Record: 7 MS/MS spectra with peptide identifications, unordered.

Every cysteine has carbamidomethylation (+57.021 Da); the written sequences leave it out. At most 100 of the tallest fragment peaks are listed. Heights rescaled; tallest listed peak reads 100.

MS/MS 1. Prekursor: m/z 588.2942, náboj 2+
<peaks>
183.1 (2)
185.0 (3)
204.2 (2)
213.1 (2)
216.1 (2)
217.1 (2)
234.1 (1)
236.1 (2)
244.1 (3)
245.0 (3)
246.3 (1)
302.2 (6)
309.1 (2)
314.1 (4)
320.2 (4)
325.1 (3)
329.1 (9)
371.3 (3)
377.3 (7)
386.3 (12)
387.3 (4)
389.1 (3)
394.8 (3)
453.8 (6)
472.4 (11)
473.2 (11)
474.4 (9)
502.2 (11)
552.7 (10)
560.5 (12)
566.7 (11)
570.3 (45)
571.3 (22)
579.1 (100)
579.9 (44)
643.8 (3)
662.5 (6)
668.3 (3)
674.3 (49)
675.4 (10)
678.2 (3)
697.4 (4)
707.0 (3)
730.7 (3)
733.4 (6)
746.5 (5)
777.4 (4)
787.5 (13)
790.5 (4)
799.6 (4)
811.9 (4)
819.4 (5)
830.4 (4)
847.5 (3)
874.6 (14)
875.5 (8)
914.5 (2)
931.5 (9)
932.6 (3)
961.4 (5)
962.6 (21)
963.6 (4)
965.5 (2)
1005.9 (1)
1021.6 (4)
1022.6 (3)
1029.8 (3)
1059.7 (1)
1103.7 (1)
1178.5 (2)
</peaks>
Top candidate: GPFSLSNSGPGR
Confidence: 99%
Close rivals: none close
Assigned peaks: prec-H2O^2 = 579.1; y7 = 674.3; y6-NH3 = 570.3; y9 = 874.6; y8 = 787.5; y4 = 386.3; b5 = 502.2; y7+i = 675.4; y3 = 329.1; y9+i = 875.5; b3 = 302.2; a9 = 819.4; b9-NH3 = 830.4; y10 = 1021.6; y4+i = 387.3; b8 = 790.5; b9 = 847.5; b4-H2O = 371.3; y10+i = 1022.6; b4 = 389.1

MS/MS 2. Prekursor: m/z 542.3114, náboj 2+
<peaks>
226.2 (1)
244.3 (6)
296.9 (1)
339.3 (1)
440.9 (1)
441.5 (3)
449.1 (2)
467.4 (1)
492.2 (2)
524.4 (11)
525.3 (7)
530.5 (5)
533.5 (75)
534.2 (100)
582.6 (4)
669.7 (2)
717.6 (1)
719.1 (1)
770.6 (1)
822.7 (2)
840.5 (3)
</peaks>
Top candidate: QGQTSPIKPK
Confidence: 90%
Close rivals: none close
Assigned peaks: prec-H2O^2 = 533.5; y2 = 244.3; y5 = 582.6; b8 = 840.5; b8-H2O = 822.7

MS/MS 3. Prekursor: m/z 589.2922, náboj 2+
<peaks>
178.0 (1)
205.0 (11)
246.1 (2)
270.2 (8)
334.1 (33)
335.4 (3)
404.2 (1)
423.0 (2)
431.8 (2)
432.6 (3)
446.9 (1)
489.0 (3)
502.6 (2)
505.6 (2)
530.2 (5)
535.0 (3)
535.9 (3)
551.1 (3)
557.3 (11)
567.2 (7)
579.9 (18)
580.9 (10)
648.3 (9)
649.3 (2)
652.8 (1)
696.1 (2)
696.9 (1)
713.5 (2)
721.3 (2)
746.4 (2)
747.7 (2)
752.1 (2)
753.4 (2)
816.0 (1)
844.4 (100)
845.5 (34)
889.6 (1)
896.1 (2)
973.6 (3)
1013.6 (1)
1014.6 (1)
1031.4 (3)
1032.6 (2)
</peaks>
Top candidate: M[Oxidation]GEPVSESVVK
Confidence: 99%
Close rivals: none close
Assigned peaks: y8 = 844.4; y8+i = 845.5; b3 = 334.1; prec-H2O^2 = 579.9; b2 = 205.0; y6 = 648.3; b5 = 530.2; y9 = 973.6; b10 = 1031.4; y8^2 = 423.0; y6+i = 649.3; b7 = 746.4; y2 = 246.1

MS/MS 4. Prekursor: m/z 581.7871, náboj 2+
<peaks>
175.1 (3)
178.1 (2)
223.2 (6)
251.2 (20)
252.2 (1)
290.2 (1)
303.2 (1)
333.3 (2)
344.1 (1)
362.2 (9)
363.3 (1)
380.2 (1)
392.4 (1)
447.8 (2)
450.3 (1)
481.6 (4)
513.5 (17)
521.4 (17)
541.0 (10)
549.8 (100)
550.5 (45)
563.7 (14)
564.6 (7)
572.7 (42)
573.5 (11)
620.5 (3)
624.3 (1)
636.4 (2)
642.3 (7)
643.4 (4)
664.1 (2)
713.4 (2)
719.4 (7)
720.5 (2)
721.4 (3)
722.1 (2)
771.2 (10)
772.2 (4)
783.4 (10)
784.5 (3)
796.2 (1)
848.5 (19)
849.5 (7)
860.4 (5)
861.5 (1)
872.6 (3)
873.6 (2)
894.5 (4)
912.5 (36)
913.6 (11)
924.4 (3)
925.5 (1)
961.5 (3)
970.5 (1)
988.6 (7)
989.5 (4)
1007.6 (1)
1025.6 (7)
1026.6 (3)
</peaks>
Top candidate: HLEM[Oxidation]DAFKR
Confidence: 99%
Close rivals: none close
Assigned peaks: prec-H2O^2 = 572.7; y7 = 912.5; b2 = 251.2; y4 = 521.4; y8^2 = 513.5; y7+i = 913.6; y6 = 783.4; b3-H2O = 362.2; b5 = 642.3; b8 = 988.6; y8 = 1025.6; a2 = 223.2; b7 = 860.4; b8+i = 989.5; y7-H2O = 894.5; y1 = 175.1; y8+i = 1026.6; y6+i = 784.5; y5 = 636.4; b6 = 713.4; b7+i = 861.5; b8-H2O = 970.5; b5-H2O = 624.3; y2 = 303.2; b3-H2O+i = 363.3

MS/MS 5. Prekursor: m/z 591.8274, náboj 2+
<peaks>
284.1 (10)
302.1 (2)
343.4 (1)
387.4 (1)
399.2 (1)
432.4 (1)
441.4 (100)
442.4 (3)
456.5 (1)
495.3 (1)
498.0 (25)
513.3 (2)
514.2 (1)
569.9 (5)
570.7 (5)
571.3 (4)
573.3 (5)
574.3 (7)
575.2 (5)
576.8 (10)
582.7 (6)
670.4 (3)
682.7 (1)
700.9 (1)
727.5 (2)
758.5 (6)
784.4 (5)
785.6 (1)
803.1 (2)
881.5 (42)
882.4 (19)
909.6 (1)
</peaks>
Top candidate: TSLPGGPADIVR
Confidence: 99%
Close rivals: none close
Assigned peaks: y9^2 = 441.4; y9 = 881.5; y10^2 = 498.0; y9+i = 882.4; b3-H2O = 284.1; y5 = 573.3; y8 = 784.4; y6 = 670.4; y7 = 727.5; b3 = 302.1; b6 = 513.3; b4 = 399.2; y8+i = 785.6; b6-H2O = 495.3

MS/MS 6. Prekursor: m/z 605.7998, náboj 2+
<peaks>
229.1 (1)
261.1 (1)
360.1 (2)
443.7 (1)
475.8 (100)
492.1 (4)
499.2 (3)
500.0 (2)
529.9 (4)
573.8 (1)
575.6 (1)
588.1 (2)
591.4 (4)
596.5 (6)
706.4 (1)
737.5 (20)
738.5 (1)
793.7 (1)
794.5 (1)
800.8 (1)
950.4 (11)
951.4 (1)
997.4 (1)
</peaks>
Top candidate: FLPM[Oxidation]DPATFR
Confidence: 90%
Close rivals: none close
Assigned peaks: y8^2 = 475.8; y8 = 950.4; y5 = 591.4; y8+i = 951.4

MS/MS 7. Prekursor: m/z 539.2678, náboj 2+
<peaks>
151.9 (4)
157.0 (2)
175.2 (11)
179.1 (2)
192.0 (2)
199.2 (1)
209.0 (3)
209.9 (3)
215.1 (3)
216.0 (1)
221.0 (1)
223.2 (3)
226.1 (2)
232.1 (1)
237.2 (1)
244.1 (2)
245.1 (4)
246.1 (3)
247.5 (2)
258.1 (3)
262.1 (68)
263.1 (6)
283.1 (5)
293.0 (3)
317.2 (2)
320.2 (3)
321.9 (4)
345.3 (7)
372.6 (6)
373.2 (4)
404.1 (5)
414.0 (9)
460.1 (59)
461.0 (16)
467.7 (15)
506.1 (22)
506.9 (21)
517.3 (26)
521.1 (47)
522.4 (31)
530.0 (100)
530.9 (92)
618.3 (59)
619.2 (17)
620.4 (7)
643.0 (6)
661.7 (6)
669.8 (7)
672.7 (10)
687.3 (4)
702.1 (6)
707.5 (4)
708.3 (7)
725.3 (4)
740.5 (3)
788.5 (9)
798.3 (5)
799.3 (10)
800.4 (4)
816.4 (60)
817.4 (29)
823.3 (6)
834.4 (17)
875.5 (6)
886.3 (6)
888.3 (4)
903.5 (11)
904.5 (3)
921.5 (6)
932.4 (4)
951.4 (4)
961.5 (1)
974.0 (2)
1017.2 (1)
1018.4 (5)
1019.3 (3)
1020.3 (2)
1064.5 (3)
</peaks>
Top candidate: RSTDLNESR
Confidence: 99%
Close rivals: none close
Assigned peaks: prec-H2O^2 = 530.0; y2 = 262.1; b7 = 816.4; b4 = 460.1; y5 = 618.3; b7+i = 817.4; y7 = 834.4; y5+i = 619.2; b4+i = 461.0; y1 = 175.2; b8 = 903.5; b7-NH3 = 799.3; a7 = 788.5; b3 = 345.3; y8 = 921.5; b8-NH3 = 886.3; b7-H2O = 798.3; b7-NH3+i = 800.4; b6 = 687.3; y2-NH3 = 245.1; y3-H2O = 373.2; b2-H2O = 226.1; a3 = 317.2

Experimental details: The analysed material came from Homo sapiens. The proteins were cleaved with trypsin. Expect fragment mass errors of up to 0.5 m/z.